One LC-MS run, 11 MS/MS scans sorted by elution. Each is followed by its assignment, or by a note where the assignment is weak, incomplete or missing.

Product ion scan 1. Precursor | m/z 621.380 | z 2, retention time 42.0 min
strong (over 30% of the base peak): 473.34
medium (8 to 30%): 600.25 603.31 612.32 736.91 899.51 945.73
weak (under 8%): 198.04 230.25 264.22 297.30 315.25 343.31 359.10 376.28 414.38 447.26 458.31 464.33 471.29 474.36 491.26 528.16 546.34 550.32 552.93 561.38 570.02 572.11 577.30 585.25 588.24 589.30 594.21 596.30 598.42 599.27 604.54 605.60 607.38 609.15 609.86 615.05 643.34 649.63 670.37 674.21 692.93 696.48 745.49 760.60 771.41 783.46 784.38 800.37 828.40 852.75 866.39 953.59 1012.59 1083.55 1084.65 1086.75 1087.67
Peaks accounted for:
m/z 643.34: y6
m/z 771.41: y8
m/z 828.40: y9
m/z 899.51: y10
m/z 343.31: b1
m/z 414.38: b2
m/z 471.29: b3
m/z 599.27: b5
m/z 670.37: b6
m/z 783.46: b7
m/z 953.59: b8
m/z 315.25: a1
m/z 612.32: prec-H2O++
m/z 784.38: b7 iso1
Suggested sequence: (+229.16)-LAGGAAIK(+42.01)GGR 0.90
PTMs: a TMT 6/10/11-plex tag on the N-terminus and acetylation on K8
Formula: C51[13C]4H97N16[15N]O15
Protein match: Heterogeneous nuclear ribonucleoprotein D-like (HNRNPDL, O14979)
Location: 69-79
Organism: Homo sapiens
Residues the ladder does not order: G4-A5, G9-R11

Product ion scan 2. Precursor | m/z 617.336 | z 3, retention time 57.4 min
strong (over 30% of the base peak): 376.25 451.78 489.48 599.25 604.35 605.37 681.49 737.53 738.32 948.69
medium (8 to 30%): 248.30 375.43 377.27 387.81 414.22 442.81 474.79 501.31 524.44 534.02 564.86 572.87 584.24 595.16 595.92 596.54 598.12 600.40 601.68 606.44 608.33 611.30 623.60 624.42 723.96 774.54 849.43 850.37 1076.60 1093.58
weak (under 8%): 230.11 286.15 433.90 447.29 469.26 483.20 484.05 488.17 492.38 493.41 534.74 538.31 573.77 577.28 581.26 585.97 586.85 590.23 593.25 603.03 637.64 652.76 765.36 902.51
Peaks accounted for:
m/z 376.25: y1
m/z 489.48: y2
m/z 604.35: y3
m/z 774.54: y4
m/z 387.81: y4++
m/z 902.51: y5
m/z 451.78: y5++
m/z 501.31: y6++
m/z 849.43: b5
m/z 948.69: b6
m/z 474.79: b6++
m/z 1076.60: b7
m/z 681.49: b9++
m/z 492.38: y6-H2O++
m/z 377.27: y1 iso1
m/z 605.37: y3 iso1
m/z 850.37: b5 iso1
Suggested sequence: (+229.16)-YDDPEVQK(+42.01)DIK(+229.16) 0.99
PTMs: a TMT 6/10/11-plex tag on the N-terminus, acetylation on K8 and a TMT 6/10/11-plex tag on K11
Formula: C77[13C]8H134N16[15N]2O27
Protein match: Stress-70 protein, mitochondrial (HSPA9, P38646)
Location: 128-138
Organism: Homo sapiens
Residues the ladder does not order: Y1-E5

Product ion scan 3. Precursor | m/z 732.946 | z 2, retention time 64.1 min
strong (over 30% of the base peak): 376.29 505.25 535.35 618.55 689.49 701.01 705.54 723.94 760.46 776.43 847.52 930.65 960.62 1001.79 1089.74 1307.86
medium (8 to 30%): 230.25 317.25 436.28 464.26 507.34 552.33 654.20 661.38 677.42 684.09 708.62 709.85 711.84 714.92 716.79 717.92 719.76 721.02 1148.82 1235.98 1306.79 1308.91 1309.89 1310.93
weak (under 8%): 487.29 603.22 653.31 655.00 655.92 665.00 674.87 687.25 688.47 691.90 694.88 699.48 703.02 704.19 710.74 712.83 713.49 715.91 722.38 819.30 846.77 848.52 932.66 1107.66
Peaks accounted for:
m/z 376.29: y1
m/z 505.25: y2
m/z 618.55: y3
m/z 689.49: y4
m/z 760.46: y5
m/z 930.65: y6
m/z 1001.79: y7
m/z 1148.82: y8
m/z 317.25: b1
m/z 464.26: b2
m/z 535.35: b3
m/z 705.54: b4
m/z 776.43: b5
m/z 847.52: b6
m/z 960.62: b7
m/z 1089.74: b8
m/z 487.29: y2-H2O
m/z 436.28: a2
m/z 507.34: a3
m/z 677.42: a4
m/z 932.66: a7
m/z 723.94: prec-H2O++
m/z 848.52: b6 iso1
Suggested sequence: (+229.16)-SFAK(+42.01)AAIEK(+229.16) 0.99
PTMs: a TMT 6/10/11-plex tag on the N-terminus, acetylation on K4 and a TMT 6/10/11-plex tag on K9
Formula: C62[13C]8H115N13[15N]2O18
Protein match: Isoleucine--tRNA ligase, mitochondrial (IARS2, Q9NSE4)
Location: 186-194
Organism: Homo sapiens
Residues the ladder does not order: none

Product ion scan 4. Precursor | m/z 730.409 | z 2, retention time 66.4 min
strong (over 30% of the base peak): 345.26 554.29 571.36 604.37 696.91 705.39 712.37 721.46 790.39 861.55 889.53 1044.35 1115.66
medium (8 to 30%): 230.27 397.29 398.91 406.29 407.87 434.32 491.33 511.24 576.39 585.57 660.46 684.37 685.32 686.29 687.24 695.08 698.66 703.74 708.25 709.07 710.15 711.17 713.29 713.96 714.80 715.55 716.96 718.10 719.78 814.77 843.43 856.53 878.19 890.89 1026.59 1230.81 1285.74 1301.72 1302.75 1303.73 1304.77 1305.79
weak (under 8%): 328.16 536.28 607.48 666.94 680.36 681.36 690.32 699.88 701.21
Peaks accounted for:
m/z 345.26: y2
m/z 571.36: y4
m/z 856.53: y7
m/z 1026.59: y9
m/z 434.32: b2
m/z 491.33: b3
m/z 604.37: b4
m/z 790.39: b6
m/z 889.53: b7
m/z 1115.66: b9
m/z 1285.74: b10
m/z 328.16: y2-NH3
m/z 554.29: y4-NH3
m/z 406.29: a2
m/z 576.39: a4
m/z 721.46: prec-H2O++
Suggested sequence: (+229.16)-GFGLEGVPEK(+42.01)R 0.99
PTMs: a TMT 6/10/11-plex tag on the N-terminus and acetylation on K10
Formula: C63[13C]4H107N16[15N]O19
Protein match: Transcription factor 20 (TCF20, Q9UGU0)
Location: 437-447
Organism: Homo sapiens
Residues the ladder does not order: G1-F2, E5-G6, P8-E9

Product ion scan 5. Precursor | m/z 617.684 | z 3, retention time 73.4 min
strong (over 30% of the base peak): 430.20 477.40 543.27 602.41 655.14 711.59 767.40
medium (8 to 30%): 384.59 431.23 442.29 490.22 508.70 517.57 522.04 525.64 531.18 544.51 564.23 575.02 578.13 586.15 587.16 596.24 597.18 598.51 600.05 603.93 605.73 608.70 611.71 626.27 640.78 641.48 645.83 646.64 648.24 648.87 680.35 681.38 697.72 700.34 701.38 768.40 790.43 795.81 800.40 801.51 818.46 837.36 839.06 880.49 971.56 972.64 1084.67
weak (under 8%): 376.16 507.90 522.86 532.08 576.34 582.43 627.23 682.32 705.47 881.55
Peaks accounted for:
m/z 430.20: y4
m/z 543.27: y5
m/z 680.35: y6
m/z 767.40: y7
m/z 880.49: y8
m/z 576.34: y10++
m/z 490.22: b2
m/z 700.34: b4
m/z 971.56: b6
m/z 1084.67: b7
m/z 655.14: b9++
m/z 711.59: b10++
m/z 839.06: b13++
m/z 611.71: prec-H2O+++
m/z 431.23: y4 iso1
m/z 701.38: b4 iso1
m/z 768.40: y7 iso1
m/z 881.55: y8 iso1
m/z 972.64: b6 iso1
Suggested sequence: (+229.16)-MEPITK(+42.01)ISHIPASR 0.99
PTMs: a TMT 6/10/11-plex tag on the N-terminus and acetylation on K6
Formula: C79[13C]4H140N21[15N]O23S
Protein match: E3 ubiquitin-protein ligase Jade-2 (JADE2, Q9NQC1)
Location: 293-306
Organism: Homo sapiens
Residues the ladder does not order: M1-E2, P3-I4, T5-K6, P11-S13

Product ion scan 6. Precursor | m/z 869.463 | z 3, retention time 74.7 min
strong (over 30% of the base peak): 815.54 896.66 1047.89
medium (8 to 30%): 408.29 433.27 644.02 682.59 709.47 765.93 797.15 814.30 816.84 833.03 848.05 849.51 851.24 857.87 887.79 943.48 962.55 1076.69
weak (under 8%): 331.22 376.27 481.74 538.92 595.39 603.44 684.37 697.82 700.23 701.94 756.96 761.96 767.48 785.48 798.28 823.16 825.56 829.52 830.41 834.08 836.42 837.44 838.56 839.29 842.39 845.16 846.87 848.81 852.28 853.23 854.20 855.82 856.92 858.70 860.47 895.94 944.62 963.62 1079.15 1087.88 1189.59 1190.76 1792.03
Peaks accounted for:
m/z 376.27: y1
m/z 433.27: y2
m/z 603.44: y3
m/z 815.54: y5
m/z 408.29: y5++
m/z 962.55: y6
m/z 481.74: y6++
m/z 1076.69: y7
m/z 538.92: y7++
m/z 1189.59: y8
m/z 595.39: y8++
m/z 331.22: b1
m/z 684.37: b4
m/z 785.48: b5
m/z 943.48: b7
m/z 644.02: b10++
m/z 709.47: b11++
m/z 765.93: b12++
m/z 823.16: b13++
m/z 1792.03: b14
m/z 896.66: b14++
m/z 767.48: b5-H2O
m/z 756.96: b12-H2O++
m/z 814.30: b13-H2O++ or b13-NH3++
m/z 887.79: b14-H2O++ or b14-NH3++
m/z 963.62: y6 iso1
m/z 1190.76: y8 iso1
Suggested sequence: (+229.16)-TPQQTSASQQMLNFPDK(+42.01)GK(+229.16) 0.99
PTMs: a TMT 6/10/11-plex tag on the N-terminus, acetylation on K17 and a TMT 6/10/11-plex tag on K19
Formula: C107[13C]8H186N28[15N]2O36S
Protein match: SWI/SNF complex subunit SMARCC2 (SMARCC2, Q8TAQ2)
Location: 548-566
Organism: Homo sapiens
Residues the ladder does not order: P2-Q4, S6-A7, S8-Q10, P15-D16

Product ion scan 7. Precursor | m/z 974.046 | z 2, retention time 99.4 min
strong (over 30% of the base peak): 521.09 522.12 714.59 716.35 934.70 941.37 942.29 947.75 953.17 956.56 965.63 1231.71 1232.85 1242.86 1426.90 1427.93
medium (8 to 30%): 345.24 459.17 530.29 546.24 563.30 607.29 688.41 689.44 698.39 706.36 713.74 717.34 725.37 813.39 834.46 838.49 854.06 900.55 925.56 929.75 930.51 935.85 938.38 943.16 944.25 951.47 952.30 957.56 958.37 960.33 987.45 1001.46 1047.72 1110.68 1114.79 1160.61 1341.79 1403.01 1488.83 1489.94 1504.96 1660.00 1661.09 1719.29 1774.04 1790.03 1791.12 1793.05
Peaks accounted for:
m/z 530.29: y4
m/z 900.55: y7
m/z 987.45: y8
m/z 1231.71: y10
m/z 1488.83: y12
m/z 459.17: b2
m/z 546.24: b3
m/z 716.35: b4
m/z 813.39: b5
m/z 960.33: b6
m/z 1047.72: b7
m/z 1160.61: b8
m/z 1660.00: b12
m/z 698.39: b4-H2O
m/z 688.41: a4
m/z 717.34: b4 iso1
Suggested sequence: (+229.16)-TQSK(+42.01)PFSIQELELR 0.99
PTMs: a TMT 6/10/11-plex tag on the N-terminus and acetylation on K4
Formula: C84[13C]4H144N21[15N]O27
Protein match: Nuclear receptor corepressor 2 (NCOR2, Q9Y618)
Location: 2023-2036
Organism: Homo sapiens
Residues the ladder does not order: T1-Q2, Q9-E10, L11-E12, L13-R14

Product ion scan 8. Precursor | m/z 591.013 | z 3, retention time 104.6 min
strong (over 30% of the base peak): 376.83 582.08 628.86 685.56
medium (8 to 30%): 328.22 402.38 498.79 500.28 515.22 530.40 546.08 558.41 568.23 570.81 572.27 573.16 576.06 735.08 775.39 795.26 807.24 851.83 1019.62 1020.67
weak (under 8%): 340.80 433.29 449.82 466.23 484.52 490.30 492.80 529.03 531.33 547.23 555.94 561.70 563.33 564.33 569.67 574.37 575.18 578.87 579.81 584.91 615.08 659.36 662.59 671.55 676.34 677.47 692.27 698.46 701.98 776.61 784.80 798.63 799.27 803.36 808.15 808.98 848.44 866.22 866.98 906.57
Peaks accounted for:
m/z 402.38: y3
m/z 515.22: y4
m/z 775.39: y6
m/z 906.57: y7
m/z 1019.62: y8
m/z 568.23: y9++
m/z 376.83: b5++
m/z 433.29: b6++
m/z 498.79: b7++
m/z 572.27: b8++
m/z 628.86: b9++
m/z 685.56: b10++
m/z 735.08: b11++
m/z 1020.67: y8 iso1
Suggested sequence: (+229.16)-RPPGDIMFLLVQR 0.99
PTMs: a TMT 6/10/11-plex tag on the N-terminus
Formula: C78[13C]4H136N21[15N]O19S
Protein match: Ubiquitin carboxyl-terminal hydrolase 39 (USP39, Q53GS9)
Location: 264-276
Organism: Homo sapiens
Residues the ladder does not order: R1-G4, Q12-R13

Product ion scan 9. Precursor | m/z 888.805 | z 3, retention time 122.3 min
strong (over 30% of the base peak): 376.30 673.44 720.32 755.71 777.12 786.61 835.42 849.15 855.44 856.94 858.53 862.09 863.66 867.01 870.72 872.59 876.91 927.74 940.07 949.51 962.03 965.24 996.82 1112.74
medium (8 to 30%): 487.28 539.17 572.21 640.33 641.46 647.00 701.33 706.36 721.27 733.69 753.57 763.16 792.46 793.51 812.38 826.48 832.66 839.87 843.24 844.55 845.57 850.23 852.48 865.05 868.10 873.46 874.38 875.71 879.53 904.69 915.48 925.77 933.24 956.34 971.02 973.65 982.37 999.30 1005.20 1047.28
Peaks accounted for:
m/z 673.44: y6
m/z 786.61: y7
m/z 949.51: y8
m/z 1112.74: y9
m/z 863.66: y14++
m/z 826.48: b5
m/z 539.17: b7++
m/z 647.00: b9++
m/z 777.12: b11++
m/z 858.53: b12++
m/z 940.07: b13++
m/z 996.82: b14++
m/z 1047.28: b15++
Suggested sequence: (+229.16)-NQQILLHTDFLYYLTPDGQR 0.99
PTMs: a TMT 6/10/11-plex tag on the N-terminus
Formula: C119[13C]4H187N30[15N]O35
Protein match: Cytochrome P450 4F11 (CYP4F11, Q9HBI6)
Location: 236-255
Organism: Homo sapiens
Residues the ladder does not order: N1-L5, T8-D9, F10-L11, P16-R20

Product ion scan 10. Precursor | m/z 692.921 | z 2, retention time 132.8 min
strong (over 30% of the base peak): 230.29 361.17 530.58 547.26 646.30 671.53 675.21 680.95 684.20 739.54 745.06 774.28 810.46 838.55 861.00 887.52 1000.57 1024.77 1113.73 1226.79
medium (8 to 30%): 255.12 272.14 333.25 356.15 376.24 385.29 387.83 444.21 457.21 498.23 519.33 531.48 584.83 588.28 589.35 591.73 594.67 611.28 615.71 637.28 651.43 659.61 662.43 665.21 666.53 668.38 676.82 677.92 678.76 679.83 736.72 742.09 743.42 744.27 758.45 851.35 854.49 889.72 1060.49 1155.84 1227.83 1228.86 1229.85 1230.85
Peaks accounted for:
m/z 272.14: y2
m/z 385.29: y3
m/z 498.23: y4
m/z 611.28: y5
m/z 739.54: y6
m/z 838.55: y7
m/z 1024.77: y8
m/z 361.17: b1
m/z 547.26: b2
m/z 646.30: b3
m/z 774.28: b4
m/z 887.52: b5
m/z 1000.57: b6
m/z 1113.73: b7
m/z 255.12: y2-NH3
m/z 333.25: a1
m/z 519.33: a2
m/z 684.20: prec-H2O++
Suggested sequence: (+229.16)-MWVQLLIPR 0.99
PTMs: a TMT 6/10/11-plex tag on the N-terminus
Formula: C63[13C]4H110N15[15N]O13S
Protein match: Proteasome activator complex subunit 3 (PSME3, P61289)
Location: 138-146
Organism: Homo sapiens
Residues the ladder does not order: P8-R9

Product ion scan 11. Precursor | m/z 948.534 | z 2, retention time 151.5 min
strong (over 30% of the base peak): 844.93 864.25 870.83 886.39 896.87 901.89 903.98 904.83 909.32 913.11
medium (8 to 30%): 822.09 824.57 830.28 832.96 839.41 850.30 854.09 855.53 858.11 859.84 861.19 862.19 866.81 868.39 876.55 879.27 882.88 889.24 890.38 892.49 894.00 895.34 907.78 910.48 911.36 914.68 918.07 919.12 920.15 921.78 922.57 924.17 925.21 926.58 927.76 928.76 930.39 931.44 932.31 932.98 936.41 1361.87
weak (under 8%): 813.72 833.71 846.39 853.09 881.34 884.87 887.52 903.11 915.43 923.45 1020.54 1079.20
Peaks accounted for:
m/z 876.55: y8
m/z 1361.87: y13
m/z 1020.54: b8
Suggested sequence: (+229.16)-GFTPVAFAMLGVTTVR 0.60

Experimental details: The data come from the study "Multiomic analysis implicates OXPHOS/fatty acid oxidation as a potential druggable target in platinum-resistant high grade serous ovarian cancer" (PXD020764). Sampled organism(s): Homo sapiens. The sample: material: cells; health: high grade serous ovarian cancer; extract: acetyl-lysine peptide enrichment (acetylome); multiplexed conditions: cell line pairs (platinum-sensitive and resistant), carboplatin 8 h, 24 h or vehicle, plus bridge channel. Peptides were produced with trypsin as the protease. Spectra were recorded on Orbitrap Fusion using CID fragmentation. Fragment masses are of low resolution, good to about 0.5 m/z.